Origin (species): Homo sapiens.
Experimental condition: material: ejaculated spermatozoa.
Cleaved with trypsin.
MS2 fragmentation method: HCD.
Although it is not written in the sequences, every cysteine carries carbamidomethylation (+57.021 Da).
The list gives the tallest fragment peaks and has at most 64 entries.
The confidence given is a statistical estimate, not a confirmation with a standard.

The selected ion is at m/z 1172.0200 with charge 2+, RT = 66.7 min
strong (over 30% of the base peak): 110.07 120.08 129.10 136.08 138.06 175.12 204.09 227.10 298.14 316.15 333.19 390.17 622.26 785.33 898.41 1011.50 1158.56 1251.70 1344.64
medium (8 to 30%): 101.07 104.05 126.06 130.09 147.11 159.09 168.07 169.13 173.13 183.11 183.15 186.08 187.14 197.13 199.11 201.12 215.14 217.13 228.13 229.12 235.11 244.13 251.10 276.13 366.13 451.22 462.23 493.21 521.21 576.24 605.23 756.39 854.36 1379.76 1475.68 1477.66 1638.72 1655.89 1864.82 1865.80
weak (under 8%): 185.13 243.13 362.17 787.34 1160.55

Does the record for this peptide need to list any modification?
No reportable modification.

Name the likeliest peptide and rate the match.
LSDYPEYMWFLLYCEGTR [probable, 90%]

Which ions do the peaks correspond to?
104.05 immonium M
120.08 immonium F
136.08 immonium Y
159.09 immonium W
173.13 a2
175.12 y1
183.11 b2-H2O
199.11 int(PE-CO)
201.12 b2
227.10 int(PE)
298.14 b3-H2O
316.15 b3
333.19 y3
390.17 int(YPE)
462.23 y4
521.21 int(PEYM)
605.23 y5-NH3
622.26 y5
785.33 y6
854.36 int(PEYMWF)
898.41 y7
1011.50 y8
1158.56 y9
1344.64 y10
1475.68 y11
1864.82 y14